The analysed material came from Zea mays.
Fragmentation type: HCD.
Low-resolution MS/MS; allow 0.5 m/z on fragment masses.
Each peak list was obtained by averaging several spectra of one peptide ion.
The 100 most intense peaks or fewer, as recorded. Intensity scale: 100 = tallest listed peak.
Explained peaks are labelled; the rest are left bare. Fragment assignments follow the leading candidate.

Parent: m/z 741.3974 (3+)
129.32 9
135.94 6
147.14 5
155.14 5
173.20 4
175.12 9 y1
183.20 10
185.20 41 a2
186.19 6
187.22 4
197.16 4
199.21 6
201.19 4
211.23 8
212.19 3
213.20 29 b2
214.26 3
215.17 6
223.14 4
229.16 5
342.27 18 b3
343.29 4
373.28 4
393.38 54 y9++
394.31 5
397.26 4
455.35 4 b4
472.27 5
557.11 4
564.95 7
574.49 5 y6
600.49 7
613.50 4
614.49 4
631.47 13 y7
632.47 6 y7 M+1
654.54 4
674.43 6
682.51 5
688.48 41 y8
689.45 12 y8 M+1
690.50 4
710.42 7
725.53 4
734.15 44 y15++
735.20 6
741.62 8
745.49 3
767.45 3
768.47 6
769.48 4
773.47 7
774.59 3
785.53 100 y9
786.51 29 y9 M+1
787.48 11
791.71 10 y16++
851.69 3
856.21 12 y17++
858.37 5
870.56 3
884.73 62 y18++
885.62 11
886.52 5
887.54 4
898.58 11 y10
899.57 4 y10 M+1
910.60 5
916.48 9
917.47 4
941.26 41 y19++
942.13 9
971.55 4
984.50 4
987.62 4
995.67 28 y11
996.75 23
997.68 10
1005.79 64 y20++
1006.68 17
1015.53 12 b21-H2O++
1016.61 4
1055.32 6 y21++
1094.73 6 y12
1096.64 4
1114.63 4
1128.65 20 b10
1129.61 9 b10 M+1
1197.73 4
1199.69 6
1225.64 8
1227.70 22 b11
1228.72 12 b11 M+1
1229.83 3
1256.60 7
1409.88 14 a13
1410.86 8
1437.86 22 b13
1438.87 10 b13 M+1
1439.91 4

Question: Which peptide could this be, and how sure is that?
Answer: LVELGEDTRDVPLPGGGGATLR (very high, 99%)

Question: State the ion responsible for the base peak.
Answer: The m/z 785.53 peak is y9, meaning the last 9 residues (PGGGGATLR), charge 1+.

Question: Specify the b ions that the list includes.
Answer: b2, b3, b4, b10, b11 and b13.